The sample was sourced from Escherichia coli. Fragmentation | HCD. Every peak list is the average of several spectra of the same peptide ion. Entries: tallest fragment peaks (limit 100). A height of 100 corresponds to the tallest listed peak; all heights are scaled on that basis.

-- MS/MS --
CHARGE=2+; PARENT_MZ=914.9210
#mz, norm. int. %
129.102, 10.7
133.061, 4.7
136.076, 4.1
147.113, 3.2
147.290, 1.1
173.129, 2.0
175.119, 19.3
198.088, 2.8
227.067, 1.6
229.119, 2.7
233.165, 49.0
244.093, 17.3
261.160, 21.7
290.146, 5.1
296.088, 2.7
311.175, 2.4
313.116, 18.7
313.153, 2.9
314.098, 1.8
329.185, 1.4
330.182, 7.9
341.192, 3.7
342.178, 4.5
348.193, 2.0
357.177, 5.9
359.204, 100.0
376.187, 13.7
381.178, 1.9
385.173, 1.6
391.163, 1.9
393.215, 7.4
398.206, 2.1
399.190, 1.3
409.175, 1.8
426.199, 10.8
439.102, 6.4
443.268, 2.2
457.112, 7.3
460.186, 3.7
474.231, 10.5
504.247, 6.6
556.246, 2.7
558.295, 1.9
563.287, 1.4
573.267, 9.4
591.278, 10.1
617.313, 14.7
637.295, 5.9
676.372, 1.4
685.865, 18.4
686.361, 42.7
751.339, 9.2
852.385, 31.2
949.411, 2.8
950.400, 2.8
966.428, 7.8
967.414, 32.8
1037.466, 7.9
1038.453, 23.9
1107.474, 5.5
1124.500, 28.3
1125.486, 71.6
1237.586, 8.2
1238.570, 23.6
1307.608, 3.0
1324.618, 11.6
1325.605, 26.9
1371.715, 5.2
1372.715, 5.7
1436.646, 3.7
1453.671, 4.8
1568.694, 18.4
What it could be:
  FIDQSISAN[+0.9840]TNYDPSR, probability 99%
PTMs: deamidation on N9
Chemical formula: C78H117N21O30
Calculated monoisotopic mass: 1827.8275 Da
Intensity explained: 66%
Backbone bonds with an ion: 13 of 15
Protein: Ribonucleoside-diphosphate reductase 1 subunit alpha (nrdA, P00452)
Position in protein: 688-703
Fragment matches: 136.076 = imm(Y), 175.119 = y1, 229.119 = ID internal, 233.165 = a2, 244.093 = DQ internal, 261.160 = b2, 311.175 = QSI-H2O internal, 329.185 = QSI internal, 341.192 = y3-H2O, 342.178 = y3-NH3, 348.193 = a3, 357.177 = IDQ internal, 359.204 = y3, 376.187 = b3, 474.231 = y4, 504.247 = b4, 563.287 = a5, 573.267 = b5-H2O, 591.278 = b5, 637.295 = y5, 751.339 = y6, 852.385 = y7, 949.411 = y8-H2O, 950.400 = y8-H2O isotope, 967.414 = y8, 1038.453 = y9, 1107.474 = y10-H2O, 1125.486 = y10, 1238.570 = y11, 1325.605 = y12, 1453.671 = y13, 1568.694 = y14